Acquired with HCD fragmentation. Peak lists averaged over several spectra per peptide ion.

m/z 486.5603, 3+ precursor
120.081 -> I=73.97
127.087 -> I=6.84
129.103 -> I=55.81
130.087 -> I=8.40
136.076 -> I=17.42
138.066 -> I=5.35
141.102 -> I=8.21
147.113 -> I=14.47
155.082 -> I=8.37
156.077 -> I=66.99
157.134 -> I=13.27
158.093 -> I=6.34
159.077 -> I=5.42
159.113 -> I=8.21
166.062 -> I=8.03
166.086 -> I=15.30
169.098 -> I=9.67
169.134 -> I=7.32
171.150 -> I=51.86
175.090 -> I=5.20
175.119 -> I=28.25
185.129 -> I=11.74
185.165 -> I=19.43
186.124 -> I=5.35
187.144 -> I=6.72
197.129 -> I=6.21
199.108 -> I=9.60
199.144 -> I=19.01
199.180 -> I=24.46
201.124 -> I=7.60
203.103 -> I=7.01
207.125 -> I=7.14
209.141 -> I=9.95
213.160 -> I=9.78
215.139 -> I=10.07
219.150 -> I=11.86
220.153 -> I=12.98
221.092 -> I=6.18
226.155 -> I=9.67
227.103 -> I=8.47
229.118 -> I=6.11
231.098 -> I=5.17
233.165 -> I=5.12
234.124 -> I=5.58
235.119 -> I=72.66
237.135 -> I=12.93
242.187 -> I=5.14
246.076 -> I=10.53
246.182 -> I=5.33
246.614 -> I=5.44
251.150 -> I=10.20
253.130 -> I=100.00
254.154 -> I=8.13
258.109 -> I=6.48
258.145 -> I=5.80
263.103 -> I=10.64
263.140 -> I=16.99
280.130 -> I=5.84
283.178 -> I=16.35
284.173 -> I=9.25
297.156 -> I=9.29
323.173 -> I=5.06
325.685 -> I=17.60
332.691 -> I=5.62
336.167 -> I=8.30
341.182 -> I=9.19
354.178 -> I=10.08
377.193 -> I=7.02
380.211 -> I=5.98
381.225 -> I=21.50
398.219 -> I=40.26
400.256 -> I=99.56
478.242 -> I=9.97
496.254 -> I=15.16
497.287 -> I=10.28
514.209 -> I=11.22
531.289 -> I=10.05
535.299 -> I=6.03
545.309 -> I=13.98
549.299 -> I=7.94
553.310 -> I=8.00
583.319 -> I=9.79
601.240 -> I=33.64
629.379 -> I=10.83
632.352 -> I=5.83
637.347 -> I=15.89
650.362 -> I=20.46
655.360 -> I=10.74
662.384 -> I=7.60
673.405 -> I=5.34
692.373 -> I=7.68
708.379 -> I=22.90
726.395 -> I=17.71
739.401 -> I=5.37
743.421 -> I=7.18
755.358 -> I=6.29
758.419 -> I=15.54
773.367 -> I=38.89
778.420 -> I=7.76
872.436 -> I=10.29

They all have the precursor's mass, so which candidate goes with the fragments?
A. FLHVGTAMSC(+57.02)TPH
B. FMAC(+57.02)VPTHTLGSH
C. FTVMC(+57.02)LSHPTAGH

Answer: A
b and y ions with a match: 9 for A, 1 for B and 1 for C.

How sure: 99%
Peak annotations: 120.081 [Imm-F], 138.066 [y1-H2O], 156.077 [y1], 233.165 [a2], 235.119 [y2-H2O], 253.130 [y2], 258.145 [int. VGT], 336.167 [y3-H2O], 354.178 [y3], 380.211 [b3-H2O], 398.219 [b3], 497.287 [b4], 514.209 [y4], 601.240 [y5], 637.347 [b6-H2O], 655.360 [b6], 708.379 [b7-H2O], 726.395 [b7]